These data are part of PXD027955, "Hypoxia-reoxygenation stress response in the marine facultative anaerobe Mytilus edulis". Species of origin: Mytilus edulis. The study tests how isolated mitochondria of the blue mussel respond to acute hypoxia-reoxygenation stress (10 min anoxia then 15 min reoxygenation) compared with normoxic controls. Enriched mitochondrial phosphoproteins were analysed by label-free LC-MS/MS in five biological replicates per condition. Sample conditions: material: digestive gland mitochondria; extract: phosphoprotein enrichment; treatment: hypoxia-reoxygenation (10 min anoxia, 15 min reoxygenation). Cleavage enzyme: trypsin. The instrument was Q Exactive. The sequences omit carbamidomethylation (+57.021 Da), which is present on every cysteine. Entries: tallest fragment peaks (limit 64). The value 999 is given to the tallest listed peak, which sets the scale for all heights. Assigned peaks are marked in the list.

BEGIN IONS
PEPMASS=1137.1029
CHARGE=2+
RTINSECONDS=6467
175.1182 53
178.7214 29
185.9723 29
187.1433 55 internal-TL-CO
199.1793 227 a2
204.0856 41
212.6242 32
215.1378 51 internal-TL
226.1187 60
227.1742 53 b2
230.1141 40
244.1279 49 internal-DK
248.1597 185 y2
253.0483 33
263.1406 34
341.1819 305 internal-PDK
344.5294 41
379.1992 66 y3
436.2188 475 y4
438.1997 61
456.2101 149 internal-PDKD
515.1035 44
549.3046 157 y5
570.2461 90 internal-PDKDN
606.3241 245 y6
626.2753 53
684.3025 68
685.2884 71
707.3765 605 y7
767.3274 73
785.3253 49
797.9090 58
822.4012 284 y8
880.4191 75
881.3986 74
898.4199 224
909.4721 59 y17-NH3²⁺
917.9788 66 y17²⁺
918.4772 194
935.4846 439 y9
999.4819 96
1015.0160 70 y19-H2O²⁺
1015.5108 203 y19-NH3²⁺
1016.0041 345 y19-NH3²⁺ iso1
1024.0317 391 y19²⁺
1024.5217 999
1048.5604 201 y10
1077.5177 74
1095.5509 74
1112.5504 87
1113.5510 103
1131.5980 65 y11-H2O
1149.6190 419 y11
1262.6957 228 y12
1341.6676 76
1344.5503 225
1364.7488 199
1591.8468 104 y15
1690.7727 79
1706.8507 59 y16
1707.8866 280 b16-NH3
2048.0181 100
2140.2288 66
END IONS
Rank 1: IIPDKDNNTLTIIDTGIGMTK (firm)
Precursor mass error: -3.2 ppm | Bonds covered: 15 of 20 | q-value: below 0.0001 | Protein match: HSP90A (MEDL_57432, A0A8S3UNI6) | Observed mass: 2272.191 Da | Order not fixed by the main ion series: P3-D4, N7-T9, T20-K21